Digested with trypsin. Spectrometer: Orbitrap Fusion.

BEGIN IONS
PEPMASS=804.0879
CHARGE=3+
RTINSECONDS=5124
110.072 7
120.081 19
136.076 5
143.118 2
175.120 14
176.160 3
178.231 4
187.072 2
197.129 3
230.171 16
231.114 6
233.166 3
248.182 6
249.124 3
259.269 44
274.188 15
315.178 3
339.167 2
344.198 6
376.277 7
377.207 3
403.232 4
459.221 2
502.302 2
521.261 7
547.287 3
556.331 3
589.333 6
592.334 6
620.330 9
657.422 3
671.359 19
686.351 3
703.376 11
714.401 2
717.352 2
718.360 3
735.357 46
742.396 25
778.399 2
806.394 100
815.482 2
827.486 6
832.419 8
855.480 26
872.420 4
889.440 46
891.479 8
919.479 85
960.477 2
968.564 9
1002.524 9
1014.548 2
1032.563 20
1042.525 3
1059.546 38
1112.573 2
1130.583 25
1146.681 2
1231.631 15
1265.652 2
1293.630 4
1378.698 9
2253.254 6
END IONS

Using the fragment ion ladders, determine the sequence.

Since the precursor at m/z 804.0879 has charge 3+, its neutral mass is 2409.242 Da.

y ladder, starting at 19.018 for water plus a proton, read from the C-terminus:
y1 175.120: +156.102 = R
y2 274.188: +99.068 = V
y3 403.232: +129.044 = E
y4 502.302: +99.070 = V
y5 589.333: +87.031 = S
y6 703.376: +114.043 = N
y7 832.419: +129.043 = E
y8 889.440: +57.021 = G
y9 1002.524: +113.084 = L/I
y10 1059.546: +57.022 = G
y11 1130.583: +71.037 = A
y12 1231.631: +101.048 = T
y13 1378.698: +147.067 = F
From the end of the y ladder to the whole peptide (MH+): 1031.55 = a gap, not read here

b ladder (N-terminus first), start = proton (1.007):
b1 377.207: +376.200 = M(+15.99) with the terminal +229.16
b3 521.261: +144.054 = maybe G + S; order not shown
b4 620.330: +99.069 = V
b5 735.357: +115.027 = D
b6 806.394: +71.037 = A
b7 919.479: +113.085 = L/I
b8 1032.563: +113.084 = L/I

Putting the steps together: [+229.1629]-M[+15.9949]{144.054}VDALLFTAGLGENSVEVR. This is not a full sequence. Mass does not tell L from I, so L stands for either.

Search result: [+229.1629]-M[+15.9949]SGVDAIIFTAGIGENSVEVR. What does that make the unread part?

144.054: SG, 144.053 by calculation
The whole peptide comes to 2409.241 Da, against 2409.242 measured.

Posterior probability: 99%
Labelled peaks: 120.08 is Imm-F, 175.12 is y1, 187.07 is internal DA, 230.17 is tag ion, 231.11 is internal FT-H2O, 249.12 is internal FT, 274.19 is y2, 377.21 is b1, 403.23 is y3, 502.30 is y4, 521.26 is b3, 556.33 is b4-CH4SO, 589.33 is y5, 592.33 is a4, 620.33 is b4, 671.36 is b5-CH4SO, 686.35 is y6-NH3, 703.38 is y6, 717.35 is b5-H2O, 735.36 is b5, 742.40 is b6-CH4SO, 778.40 is a6, 806.39 is b6, 832.42 is y7, 855.48 is b7-CH4SO, 872.42 is y8-NH3, 889.44 is y8, 891.48 is a7, 919.48 is b7, 968.56 is b8-CH4SO, 1002.52 is y9, 1014.55 is b8-H2O, 1032.56 is b8, 1042.53 is y10-NH3, 1059.55 is y10, 1112.57 is y11-H2O, 1130.58 is y11, 1231.63 is y12, 1378.70 is y13